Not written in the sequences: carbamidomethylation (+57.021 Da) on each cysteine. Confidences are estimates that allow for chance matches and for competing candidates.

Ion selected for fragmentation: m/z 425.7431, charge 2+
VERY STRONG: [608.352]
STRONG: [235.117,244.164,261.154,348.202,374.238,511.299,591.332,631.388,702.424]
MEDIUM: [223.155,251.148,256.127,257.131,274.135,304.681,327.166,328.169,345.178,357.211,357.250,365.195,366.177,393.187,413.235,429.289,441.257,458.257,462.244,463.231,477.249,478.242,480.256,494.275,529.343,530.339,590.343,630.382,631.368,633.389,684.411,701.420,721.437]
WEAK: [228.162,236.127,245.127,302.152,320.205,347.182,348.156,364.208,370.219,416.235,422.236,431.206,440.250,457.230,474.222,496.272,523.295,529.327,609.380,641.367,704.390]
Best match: (ac)-SIPHINK [99%]
Calculated mass: 849.4709 Da; Mass error: +0.9 ppm; Explained intensity: 41%; Cleavages seen: 5 of 6; Protein: D-arabinono-1,4-lactone oxidase (alo1, Q9HDX8); Protein's organism: Schizosaccharomyces pombe
Peak annotations: 261.15 [y2] | 304.68 [y5 2+] | 348.20 [internal IPH] | 357.21 [y3-NH3] | 365.20 [internal HIN] | 374.24 [y3] | 462.24 [internal PHIN] | 477.25 [b4] | 494.28 [y4-NH3] | 511.30 [y4] | 591.33 [y5-NH3] | 608.35 [y5] | 721.44 [y6]

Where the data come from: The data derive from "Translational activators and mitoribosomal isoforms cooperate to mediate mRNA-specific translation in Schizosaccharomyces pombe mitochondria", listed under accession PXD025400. The sample originates from Schizosaccharomyces pombe 927. The proteins were cleaved with trypsin. Data acquired on timsTOF Pro.